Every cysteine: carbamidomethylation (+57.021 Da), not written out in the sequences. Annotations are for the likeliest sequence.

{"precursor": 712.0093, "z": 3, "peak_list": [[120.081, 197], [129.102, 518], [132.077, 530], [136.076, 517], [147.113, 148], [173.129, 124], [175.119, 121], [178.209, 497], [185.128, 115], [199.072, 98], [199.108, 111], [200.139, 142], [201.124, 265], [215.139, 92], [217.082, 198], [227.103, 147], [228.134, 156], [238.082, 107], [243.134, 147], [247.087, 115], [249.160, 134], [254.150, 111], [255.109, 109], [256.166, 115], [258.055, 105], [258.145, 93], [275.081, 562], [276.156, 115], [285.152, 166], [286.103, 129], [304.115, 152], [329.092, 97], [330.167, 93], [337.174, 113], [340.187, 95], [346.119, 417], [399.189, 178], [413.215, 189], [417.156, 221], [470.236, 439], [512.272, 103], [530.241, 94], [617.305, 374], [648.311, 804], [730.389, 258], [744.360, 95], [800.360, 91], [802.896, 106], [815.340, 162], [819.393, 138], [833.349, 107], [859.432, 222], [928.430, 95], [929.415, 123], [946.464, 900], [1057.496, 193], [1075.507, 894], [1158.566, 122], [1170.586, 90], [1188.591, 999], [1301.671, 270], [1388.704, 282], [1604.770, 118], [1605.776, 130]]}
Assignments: 1075.507 = y9+ | 275.081 = b2+ | 129.102 = y1-H2O+ | 470.236 = y4+ | 346.119 = b3+ | 617.305 = y5+ | 1388.704 = y12+ | 1301.671 = y11+ | 201.124 = internal LS | 730.389 = y6+ | 859.432 = y7+ | 417.156 = b4+ | 217.082 = internal SE | 120.081 = imm(F) | 1057.496 = y9-H2O+ | 413.215 = y3+ | 815.340 = b8-H2O+ | 304.115 = internal SES | 147.113 = y1+ | 243.134 = internal LE | 1605.776 = y14+ isotope | 286.103 = internal SES-H2O | 173.129 = internal LS-CO | 1604.770 = y14+ | 276.156 = y2+ | 185.128 = internal AL | 256.166 = internal AAL | 247.087 = a2+ | 833.349 = b8+ | 802.896 = y14++ | 258.055 = b2-NH3+ | 199.072 = internal SE-H2O | 329.092 = b3-NH3+ | 530.241 = b5+ | 330.167 = internal LSE | 258.145 = y2-H2O+ | 215.139 = internal LE-CO
Putative peptide: NCAALSESILESELFGHEK
Assignment confidence: 99%
Modified residues: only the fixed ones; Molecular formula: C91H144N24O33S; Calculated monoisotopic mass: 2133.0048 Da; Mass error: +0.6 ppm; Measured neutral mass: 2133.006 Da; Residues the ladder does not order: N1-C2, S6-E7, E11-S12

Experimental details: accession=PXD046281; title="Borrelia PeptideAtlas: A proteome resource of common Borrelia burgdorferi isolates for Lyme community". The biological source of the sample is Borreliella burgdorferi. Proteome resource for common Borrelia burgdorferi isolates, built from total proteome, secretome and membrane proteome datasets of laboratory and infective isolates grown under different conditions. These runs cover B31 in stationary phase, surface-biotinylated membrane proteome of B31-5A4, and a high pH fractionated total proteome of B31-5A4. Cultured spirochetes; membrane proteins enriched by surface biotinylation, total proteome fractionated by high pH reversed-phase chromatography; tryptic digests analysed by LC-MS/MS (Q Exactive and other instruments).